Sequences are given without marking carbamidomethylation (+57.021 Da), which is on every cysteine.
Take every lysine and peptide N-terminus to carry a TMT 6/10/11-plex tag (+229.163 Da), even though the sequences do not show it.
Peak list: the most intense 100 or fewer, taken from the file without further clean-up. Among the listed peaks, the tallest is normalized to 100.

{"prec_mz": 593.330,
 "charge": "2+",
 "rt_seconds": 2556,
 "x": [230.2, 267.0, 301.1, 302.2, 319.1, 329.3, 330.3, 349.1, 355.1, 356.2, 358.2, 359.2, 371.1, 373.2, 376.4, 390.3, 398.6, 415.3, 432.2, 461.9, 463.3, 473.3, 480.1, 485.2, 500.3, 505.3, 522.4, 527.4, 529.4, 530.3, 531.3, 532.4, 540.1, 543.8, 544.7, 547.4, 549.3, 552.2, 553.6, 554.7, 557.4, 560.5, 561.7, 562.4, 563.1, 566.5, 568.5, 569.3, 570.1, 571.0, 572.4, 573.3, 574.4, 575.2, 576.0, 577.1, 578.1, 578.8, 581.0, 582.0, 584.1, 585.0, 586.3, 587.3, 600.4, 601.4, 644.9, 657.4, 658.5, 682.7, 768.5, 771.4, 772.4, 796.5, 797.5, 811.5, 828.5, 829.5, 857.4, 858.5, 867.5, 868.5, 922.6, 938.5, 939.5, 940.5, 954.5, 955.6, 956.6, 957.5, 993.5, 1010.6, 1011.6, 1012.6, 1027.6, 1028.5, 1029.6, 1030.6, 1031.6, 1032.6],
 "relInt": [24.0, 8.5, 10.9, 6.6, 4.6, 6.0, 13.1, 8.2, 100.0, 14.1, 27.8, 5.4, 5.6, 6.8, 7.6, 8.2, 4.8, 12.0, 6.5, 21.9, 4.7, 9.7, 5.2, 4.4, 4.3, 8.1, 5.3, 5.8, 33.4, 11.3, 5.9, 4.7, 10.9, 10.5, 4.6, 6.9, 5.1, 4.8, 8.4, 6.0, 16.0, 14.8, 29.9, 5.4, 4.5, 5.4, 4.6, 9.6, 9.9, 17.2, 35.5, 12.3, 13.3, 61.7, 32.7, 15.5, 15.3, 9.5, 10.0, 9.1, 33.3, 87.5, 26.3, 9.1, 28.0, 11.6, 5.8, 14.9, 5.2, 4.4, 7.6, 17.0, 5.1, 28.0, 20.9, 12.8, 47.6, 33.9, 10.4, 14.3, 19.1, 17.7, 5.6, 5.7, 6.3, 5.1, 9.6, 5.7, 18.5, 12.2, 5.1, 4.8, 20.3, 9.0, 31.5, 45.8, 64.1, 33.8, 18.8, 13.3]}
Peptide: QGNAPVASGR
Assignment confidence: firm
Also possible: nothing close
Modified residues: only the fixed ones
Monoisotopic mass: 1184.6465 Da
Matched intensity: 30%
Bond coverage: 8 of 9
Protein: DnaJ homolog subfamily C member 14 (DNAJC14, Q6Y2X3)
Protein's organism: Homo sapiens
Measured neutral mass: 1184.645 Da
Peak assignments: y3 = 319.1 | y7^2 = 329.3 | a1 = 330.3 | b1 = 358.2 | b1+i = 359.2 | y4-NH3 = 373.2 | y4 = 390.3 | b2 = 415.3 | b3 = 529.4 | b3+i = 530.3 | a4 = 572.4 | precursor-H2O^2 = 584.1 | y6 = 586.3 | y6+i = 587.3 | b4 = 600.4 | b4+i = 601.4 | y7 = 657.4 | y7+i = 658.5 | a6 = 768.5 | y8 = 771.4 | y8+i = 772.4 | b6 = 796.5 | y9 = 828.5 | b7 = 867.5 | b8 = 954.5 | b8+i = 955.6 | b9-H2O = 993.5 | b9 = 1011.6 | b9+i = 1012.6

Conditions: The biological material was derived from Homo sapiens. Enzyme: trypsin. Mass spectrometer: Orbitrap Fusion. Fragmentation method: CID. MS2 resolution: low (0.5 m/z tolerance).